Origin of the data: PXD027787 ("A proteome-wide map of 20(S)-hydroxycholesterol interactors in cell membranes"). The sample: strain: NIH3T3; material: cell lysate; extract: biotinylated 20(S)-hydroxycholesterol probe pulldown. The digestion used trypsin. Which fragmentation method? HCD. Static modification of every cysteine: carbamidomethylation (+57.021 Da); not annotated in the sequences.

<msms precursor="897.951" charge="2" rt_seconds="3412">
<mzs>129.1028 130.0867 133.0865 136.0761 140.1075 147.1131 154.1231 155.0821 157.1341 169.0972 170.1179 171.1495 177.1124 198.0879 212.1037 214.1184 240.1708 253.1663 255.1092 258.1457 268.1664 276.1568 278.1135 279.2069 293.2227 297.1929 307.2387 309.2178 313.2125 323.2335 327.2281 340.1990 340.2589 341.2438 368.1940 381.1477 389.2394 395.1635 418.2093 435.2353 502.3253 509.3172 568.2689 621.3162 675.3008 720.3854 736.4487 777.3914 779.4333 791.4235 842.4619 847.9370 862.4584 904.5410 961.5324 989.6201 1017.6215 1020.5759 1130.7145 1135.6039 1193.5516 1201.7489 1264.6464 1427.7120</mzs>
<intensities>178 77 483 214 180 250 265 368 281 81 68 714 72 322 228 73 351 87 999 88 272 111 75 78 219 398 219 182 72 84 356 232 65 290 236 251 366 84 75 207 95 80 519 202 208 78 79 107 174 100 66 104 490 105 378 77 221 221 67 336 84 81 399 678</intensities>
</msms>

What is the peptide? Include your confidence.
  [+43.0058]-GPGIYEDLQNYILEK (highly likely, 85%)

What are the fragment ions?
m/z 255.11: b3
m/z 1427.71: y11
m/z 1264.65: y10
m/z 389.24: y3
m/z 1135.60: y9
m/z 198.09: b2
m/z 268.17: PGI internal
m/z 147.11: y1
m/z 368.19: b4
m/z 340.20: a4
m/z 1020.58: y8
m/z 136.08: immonium Y
m/z 675.30: PGIYED internal
m/z 129.10: y1-H2O
m/z 779.43: y6
m/z 276.16: y2
m/z 847.94: y14++
m/z 502.33: y4
m/z 258.15: y2-H2O
m/z 130.09: y1-NH3

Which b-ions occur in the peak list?
b2, b3 and b4.